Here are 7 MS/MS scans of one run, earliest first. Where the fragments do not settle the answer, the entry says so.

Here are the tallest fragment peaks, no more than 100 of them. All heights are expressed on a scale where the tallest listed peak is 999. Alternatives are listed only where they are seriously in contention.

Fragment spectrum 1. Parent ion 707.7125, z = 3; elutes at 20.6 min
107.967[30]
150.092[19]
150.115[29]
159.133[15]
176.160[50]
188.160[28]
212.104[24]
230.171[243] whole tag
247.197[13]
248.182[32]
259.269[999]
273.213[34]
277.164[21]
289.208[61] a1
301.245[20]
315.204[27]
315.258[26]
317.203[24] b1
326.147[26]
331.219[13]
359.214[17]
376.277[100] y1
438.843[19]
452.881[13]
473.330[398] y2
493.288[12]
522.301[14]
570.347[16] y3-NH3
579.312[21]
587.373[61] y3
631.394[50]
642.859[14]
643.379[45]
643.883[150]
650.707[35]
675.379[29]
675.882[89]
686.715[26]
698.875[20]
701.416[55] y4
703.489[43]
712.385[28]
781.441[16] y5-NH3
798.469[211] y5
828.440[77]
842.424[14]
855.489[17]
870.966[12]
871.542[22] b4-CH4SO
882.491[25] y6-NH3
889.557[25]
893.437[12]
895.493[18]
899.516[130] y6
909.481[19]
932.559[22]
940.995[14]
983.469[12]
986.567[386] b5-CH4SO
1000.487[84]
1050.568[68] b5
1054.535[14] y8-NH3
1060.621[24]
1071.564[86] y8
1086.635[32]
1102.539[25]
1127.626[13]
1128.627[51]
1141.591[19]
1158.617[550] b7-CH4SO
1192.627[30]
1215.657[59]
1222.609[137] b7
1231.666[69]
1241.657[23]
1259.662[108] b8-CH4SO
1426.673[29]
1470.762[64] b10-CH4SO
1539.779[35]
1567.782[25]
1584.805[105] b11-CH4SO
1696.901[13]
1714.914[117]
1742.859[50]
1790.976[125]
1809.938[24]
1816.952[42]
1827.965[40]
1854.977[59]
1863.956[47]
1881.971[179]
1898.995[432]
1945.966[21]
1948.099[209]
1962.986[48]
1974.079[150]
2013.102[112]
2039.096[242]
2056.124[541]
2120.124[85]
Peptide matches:
1. [TMT6plex]-SM[Oxidation]K[TMT6plex]NN[Deamidated]GDTPNNPK[TMT6plex]	85%
2. [TMT6plex]-SM[Oxidation]K[TMT6plex]N[Deamidated]NGDTPNNPK[TMT6plex]	5%
Modifications: a TMT 6/10/11-plex tag on the N-terminus, oxidation on M2, a TMT 6/10/11-plex tag on K3, deamidation on N5 and a TMT 6/10/11-plex tag on K13; From protein: Alkaline phosphatase 4 (phoA, P19406); Measured neutral mass: 2120.116 Da; Order not fixed by the main ion series: M2-N5, G6-D7

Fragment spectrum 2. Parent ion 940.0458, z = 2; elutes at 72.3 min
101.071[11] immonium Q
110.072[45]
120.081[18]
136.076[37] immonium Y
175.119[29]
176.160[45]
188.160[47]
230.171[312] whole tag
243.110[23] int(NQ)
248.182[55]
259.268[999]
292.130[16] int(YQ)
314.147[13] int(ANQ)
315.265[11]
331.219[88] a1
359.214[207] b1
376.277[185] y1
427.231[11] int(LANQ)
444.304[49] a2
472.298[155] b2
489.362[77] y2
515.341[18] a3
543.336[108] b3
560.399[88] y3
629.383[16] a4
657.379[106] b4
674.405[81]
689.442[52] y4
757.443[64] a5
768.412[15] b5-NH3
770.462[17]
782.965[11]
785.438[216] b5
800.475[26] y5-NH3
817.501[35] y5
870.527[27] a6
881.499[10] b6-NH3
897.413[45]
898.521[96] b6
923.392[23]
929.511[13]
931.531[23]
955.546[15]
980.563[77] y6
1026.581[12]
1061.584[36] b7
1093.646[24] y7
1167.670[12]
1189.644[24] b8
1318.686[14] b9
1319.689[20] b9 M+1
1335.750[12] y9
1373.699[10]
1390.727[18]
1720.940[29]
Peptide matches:
1. [TMT6plex]-ELANQIYQEALK[TMT6plex] as its M+1 isotope	99%
Modifications: a TMT 6/10/11-plex tag on the N-terminus and a TMT 6/10/11-plex tag on K12; From protein: DEAD-box ATP-dependent RNA helicase CshB (cshB, P54475); Measured neutral mass: 1878.077 Da (M+1 peak); Order not fixed by the main ion series: none

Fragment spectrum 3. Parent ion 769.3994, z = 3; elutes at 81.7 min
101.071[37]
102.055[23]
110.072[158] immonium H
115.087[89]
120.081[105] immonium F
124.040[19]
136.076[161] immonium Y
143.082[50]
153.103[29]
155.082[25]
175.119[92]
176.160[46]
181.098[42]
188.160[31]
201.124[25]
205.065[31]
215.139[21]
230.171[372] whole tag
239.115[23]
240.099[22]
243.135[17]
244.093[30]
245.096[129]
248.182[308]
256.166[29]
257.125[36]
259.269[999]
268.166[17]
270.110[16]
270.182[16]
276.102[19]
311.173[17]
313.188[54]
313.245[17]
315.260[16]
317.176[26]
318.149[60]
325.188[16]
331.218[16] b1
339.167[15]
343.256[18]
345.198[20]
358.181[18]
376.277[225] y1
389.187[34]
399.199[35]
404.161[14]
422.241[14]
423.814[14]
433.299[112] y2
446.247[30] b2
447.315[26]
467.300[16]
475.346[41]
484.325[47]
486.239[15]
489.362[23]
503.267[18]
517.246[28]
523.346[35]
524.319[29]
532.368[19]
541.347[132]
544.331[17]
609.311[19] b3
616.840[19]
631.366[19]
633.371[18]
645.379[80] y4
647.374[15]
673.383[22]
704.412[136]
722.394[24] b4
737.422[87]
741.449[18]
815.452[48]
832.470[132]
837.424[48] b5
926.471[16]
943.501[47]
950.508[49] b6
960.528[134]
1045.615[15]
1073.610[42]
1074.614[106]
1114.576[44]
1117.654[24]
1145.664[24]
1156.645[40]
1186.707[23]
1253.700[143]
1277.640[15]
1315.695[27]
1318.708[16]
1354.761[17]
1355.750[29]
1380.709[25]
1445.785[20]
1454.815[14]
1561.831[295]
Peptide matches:
1. [TMT6plex]-TDYIDLYYVHFPDGK[TMT6plex] as its M+2 isotope	75%
Measured neutral mass: 2305.176 Da (M+2 peak)

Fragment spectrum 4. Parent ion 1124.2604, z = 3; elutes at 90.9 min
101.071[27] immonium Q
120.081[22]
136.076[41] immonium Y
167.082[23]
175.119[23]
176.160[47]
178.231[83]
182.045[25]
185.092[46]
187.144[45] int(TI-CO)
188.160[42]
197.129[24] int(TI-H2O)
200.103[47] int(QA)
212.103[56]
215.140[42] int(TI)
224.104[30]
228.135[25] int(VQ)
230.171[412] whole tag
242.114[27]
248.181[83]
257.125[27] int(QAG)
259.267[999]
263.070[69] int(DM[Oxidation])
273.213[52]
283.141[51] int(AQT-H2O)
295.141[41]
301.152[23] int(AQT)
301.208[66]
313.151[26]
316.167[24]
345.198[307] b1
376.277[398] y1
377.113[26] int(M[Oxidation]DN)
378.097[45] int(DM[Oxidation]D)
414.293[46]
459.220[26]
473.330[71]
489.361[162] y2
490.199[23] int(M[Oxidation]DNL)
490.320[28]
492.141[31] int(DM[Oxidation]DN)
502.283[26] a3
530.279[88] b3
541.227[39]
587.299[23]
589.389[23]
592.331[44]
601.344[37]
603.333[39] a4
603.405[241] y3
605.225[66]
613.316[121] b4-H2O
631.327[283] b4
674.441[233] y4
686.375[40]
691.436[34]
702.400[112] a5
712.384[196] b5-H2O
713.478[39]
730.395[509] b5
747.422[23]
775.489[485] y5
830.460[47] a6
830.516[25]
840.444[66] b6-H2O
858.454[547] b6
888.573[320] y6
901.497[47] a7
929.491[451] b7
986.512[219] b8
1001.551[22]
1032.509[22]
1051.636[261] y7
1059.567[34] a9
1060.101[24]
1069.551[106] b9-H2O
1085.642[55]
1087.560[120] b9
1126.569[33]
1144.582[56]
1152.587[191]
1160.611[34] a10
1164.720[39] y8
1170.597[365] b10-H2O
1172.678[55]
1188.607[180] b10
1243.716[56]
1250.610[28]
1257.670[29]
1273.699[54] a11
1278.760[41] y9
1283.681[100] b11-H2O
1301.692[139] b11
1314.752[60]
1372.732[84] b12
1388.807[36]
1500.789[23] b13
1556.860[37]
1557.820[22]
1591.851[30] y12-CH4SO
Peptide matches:
1. [TMT6plex]-N[Deamidated]GQTVQAGTTIAQTIDM[Oxidation]DNLYITANIK[TMT6plex] as its M+1 isotope	90%
Modifications: a TMT 6/10/11-plex tag on the N-terminus, deamidation on N1, oxidation on M17 and a TMT 6/10/11-plex tag on K27; From protein: Putative efflux system component YhbJ (yhbJ, O31593); Measured neutral mass: 3369.759 Da (M+1 peak); Order not fixed by the main ion series: G2-Q3, T14-D18

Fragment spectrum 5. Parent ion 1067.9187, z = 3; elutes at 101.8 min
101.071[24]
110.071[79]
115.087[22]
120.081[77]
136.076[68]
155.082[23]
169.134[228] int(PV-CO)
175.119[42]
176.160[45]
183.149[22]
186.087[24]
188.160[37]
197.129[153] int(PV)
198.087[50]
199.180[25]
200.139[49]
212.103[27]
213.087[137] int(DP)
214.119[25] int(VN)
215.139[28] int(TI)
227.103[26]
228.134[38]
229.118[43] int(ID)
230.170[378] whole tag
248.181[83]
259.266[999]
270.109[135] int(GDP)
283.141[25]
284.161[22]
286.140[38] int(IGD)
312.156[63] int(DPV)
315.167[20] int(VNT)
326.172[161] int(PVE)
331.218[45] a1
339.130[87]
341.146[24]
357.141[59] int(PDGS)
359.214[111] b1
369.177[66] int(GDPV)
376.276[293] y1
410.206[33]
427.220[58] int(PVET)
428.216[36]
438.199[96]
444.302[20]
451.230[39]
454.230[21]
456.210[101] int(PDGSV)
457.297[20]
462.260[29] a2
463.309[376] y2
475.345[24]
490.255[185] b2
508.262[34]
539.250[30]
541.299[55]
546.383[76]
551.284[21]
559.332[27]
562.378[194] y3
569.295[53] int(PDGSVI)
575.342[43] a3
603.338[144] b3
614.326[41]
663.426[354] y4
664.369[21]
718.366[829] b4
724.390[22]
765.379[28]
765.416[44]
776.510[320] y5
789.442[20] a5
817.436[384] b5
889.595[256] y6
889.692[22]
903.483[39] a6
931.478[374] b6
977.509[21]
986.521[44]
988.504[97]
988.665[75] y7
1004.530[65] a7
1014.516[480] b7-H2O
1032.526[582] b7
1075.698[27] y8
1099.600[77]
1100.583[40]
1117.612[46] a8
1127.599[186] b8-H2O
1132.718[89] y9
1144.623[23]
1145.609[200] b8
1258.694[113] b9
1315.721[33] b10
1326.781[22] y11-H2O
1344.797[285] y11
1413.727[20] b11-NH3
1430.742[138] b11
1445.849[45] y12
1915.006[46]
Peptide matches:
1. [TMT6plex]-EMIDVNTIIGDPVETPDGSVILTVSK[TMT6plex] as its M+1 isotope	99%
Modifications: a TMT 6/10/11-plex tag on the N-terminus and a TMT 6/10/11-plex tag on K26; From protein: Uncharacterized spore protein YtfJ (ytfJ, O34806); Measured neutral mass: 3200.734 Da (M+1 peak); Order not fixed by the main ion series: P12-E14, P16-D17

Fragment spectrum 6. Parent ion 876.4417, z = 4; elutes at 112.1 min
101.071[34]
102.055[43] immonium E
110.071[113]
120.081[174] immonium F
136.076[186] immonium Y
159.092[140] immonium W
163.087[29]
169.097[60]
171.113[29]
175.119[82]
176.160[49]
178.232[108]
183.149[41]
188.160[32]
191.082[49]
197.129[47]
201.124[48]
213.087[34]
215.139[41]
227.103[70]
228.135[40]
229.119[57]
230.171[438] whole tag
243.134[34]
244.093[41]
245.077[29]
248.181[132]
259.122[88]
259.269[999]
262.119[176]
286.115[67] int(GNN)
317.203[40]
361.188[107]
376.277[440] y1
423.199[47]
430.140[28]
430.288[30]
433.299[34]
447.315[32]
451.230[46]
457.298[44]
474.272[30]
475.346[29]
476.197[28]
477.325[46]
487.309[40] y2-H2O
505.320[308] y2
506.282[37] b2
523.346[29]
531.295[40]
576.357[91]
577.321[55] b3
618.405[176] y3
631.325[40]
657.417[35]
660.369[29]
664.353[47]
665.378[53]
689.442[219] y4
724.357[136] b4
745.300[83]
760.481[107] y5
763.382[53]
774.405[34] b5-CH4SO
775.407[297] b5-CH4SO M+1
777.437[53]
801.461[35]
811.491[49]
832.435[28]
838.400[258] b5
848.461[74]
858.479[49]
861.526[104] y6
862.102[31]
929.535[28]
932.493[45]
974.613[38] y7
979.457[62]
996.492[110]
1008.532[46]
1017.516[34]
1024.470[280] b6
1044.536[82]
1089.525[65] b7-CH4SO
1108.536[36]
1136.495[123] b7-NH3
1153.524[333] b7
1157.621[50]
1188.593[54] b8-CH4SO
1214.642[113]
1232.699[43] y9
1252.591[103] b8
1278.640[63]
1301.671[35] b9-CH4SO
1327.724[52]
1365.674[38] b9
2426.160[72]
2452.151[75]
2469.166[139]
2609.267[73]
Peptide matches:
1. [TMT6plex]-FEAM[Oxidation]NWEVLYVEDGNNIEELTAAIEK[TMT6plex] as its M+1 isotope	60%
2. [TMT6plex]-FEAM[Oxidation]NWEVLYVEDGN[Deamidated]NIEELTAAIEK[TMT6plex]	20%
3. [TMT6plex]-FEAM[Oxidation]NWEVLYVEDGNN[Deamidated]IEELTAAIEK[TMT6plex]	15%
From protein: Transketolase (tkt, P45694); Measured neutral mass: 3501.738 Da (M+1 peak)

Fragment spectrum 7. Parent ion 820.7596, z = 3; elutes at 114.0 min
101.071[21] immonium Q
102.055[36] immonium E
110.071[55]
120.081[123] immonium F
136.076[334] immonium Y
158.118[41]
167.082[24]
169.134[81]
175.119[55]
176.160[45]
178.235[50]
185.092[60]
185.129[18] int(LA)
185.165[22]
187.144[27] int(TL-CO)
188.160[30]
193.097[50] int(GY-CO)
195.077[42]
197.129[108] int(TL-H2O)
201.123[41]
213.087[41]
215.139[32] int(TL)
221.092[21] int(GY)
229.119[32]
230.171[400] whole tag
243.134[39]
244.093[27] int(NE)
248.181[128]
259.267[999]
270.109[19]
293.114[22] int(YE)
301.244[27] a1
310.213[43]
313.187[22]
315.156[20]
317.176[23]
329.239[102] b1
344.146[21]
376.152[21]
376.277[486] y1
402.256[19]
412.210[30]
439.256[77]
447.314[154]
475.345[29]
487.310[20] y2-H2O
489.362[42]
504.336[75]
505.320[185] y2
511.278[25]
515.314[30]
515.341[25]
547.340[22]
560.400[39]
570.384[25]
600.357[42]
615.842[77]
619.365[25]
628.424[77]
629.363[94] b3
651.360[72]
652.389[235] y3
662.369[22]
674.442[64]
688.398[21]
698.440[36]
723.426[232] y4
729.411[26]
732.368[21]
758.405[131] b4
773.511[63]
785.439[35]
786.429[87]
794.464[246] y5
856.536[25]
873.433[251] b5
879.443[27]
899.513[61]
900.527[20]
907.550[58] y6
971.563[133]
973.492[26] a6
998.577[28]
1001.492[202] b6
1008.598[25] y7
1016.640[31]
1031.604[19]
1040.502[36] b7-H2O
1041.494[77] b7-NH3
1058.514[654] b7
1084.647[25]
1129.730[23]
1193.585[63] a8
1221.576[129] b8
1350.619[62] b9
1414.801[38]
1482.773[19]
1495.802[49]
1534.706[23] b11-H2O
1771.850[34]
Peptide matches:
1. [TMT6plex]-VWNEDQGYETTLAAFEK[TMT6plex] as its M+1 isotope	99%
Modifications: a TMT 6/10/11-plex tag on the N-terminus and a TMT 6/10/11-plex tag on K17; From protein: Glyoxal reductase (yvgN, O32210); Measured neutral mass: 2459.257 Da (M+1 peak); Order not fixed by the main ion series: W2-N3

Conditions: The sample analysed here came from Bacillus subtilis PY79. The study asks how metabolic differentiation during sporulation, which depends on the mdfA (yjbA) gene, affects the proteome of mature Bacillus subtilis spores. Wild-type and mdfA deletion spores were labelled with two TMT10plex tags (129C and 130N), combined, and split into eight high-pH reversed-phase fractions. Experimental condition: strain: PY79; material: mature spores; extract: high pH reversed-phase peptide fraction; fraction: 4. Protein cleavage by trypsin. MS used: Orbitrap Fusion.